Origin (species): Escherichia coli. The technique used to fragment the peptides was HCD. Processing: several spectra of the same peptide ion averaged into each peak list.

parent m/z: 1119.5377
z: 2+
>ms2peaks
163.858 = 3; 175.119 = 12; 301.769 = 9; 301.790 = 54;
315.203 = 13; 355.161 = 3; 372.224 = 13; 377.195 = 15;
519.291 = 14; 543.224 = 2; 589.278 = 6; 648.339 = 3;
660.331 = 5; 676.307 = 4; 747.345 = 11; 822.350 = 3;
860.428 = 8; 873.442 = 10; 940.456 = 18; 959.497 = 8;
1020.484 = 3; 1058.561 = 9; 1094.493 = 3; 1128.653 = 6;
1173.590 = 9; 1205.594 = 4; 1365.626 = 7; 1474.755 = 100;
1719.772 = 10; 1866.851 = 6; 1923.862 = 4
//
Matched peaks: 315.203 = y3 +PAK; 372.224 = y4 +G; 519.291 = y5 +F; 648.339 = y6 +E; 873.442 = y9 +PGA; 660.331 = b6; 1205.594 = b11; 1365.626 = b12 +C[Carbamidomethyl]; 1719.772 = b16; 1866.851 = b17 +F; 1923.862 = b18 +G; 355.161 = PGAE internal
Potential peptides:
1) SLSSERPMIGFC[Carbamidomethyl]PGAEFGPAK - 90%
Modifications: carbamidomethylation on C12
Share of listed intensity explained: 24%
Backbone bonds with an ion: 7 of 20
Source protein: Lipopolysaccharide heptosyltransferase 2 (waaF, P37692)
Location: 175-195
Protein's organism: Escherichia coli
Residues the ladder does not order: S1-R6, P7-F11, P13-A15, P19-K21